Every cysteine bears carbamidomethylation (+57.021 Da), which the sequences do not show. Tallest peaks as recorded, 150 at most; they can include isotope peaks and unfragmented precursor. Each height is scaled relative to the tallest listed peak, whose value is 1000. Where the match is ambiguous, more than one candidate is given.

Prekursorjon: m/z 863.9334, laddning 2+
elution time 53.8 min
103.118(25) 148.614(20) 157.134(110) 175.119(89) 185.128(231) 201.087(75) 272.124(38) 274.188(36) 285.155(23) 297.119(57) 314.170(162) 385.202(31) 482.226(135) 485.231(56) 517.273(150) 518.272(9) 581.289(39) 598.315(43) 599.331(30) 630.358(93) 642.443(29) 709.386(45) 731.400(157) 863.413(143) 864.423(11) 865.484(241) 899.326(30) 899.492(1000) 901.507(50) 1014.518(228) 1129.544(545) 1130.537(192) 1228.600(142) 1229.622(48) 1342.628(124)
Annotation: 157.134 = a2; 175.119 = y1; 185.128 = b2; 201.087 = AE internal; 272.124 = AEA internal; 274.188 = y2; 285.155 = ANV internal; 314.170 = b3; 385.202 = b4; 482.226 = b5-NH3; 517.273 = y4; 518.272 = y4 iso1; 581.289 = b6-NH3; 598.315 = b6; 630.358 = y5; 731.400 = y6; 899.492 = y8; 1014.518 = y9; 1129.544 = y10; 1228.600 = y11
Hits:
#1 LAEANVDDPATINEVR (very high, 99%)
Monoisotopic mass: 1725.8533 Da | Precursor mass error: -0.6 ppm | Matched intensity: 75% | Backbone bonds with an ion: 12 of 15 | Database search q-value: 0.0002 | Protein: Cilia- and flagella-associated protein 157 (CG17122, Q8T4A0) | Protein positions: 373-388 | Neutral mass: 1725.852 Da

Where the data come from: Derived from Drosophila melanogaster. The sample: strain: w1118; material: sperm from seminal vesicles; time: 7 days old; medium: cornmeal medium. Protease for the digest: trypsin. Acquisition instrument: Q Exactive.